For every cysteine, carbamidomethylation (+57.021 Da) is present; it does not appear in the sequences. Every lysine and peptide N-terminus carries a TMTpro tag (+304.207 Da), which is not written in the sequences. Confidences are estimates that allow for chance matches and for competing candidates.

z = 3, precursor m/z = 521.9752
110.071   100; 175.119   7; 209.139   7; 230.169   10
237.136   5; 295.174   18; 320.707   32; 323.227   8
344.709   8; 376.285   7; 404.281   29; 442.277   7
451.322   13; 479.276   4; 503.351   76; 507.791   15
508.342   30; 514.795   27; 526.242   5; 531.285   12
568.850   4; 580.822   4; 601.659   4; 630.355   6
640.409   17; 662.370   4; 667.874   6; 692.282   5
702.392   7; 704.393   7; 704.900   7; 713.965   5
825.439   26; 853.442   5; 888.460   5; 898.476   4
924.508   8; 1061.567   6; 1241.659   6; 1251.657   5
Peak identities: 451.322 y1 +K; 508.342 y2 +G; 825.439 y5 +N[Ammonia-loss]GY; 924.508 y6 +V; 1061.567 y7 +H; 531.285 y7^2; 580.822 y8^2 +V; 404.281 b1 +V; 503.351 b2 +V; 640.409 b3 +H; 320.707 b3^2; 376.285 a1; 209.139 int VH-28; 237.136 int VH; 110.071 imm H
Call: VVHVN[Ammonia-loss]GYGK
Reliability: 0.70

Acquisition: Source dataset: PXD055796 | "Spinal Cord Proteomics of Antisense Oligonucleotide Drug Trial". Origin (species): Homo sapiens. Conditions of this sample: run type: fraction series; material: spinal cord tissue; extract: high-pH reversed-phase peptide fraction; fraction: 23. Proteolytic enzyme: trypsin. Spectra were acquired by HCD fragmentation; the instrument was Orbitrap Astral.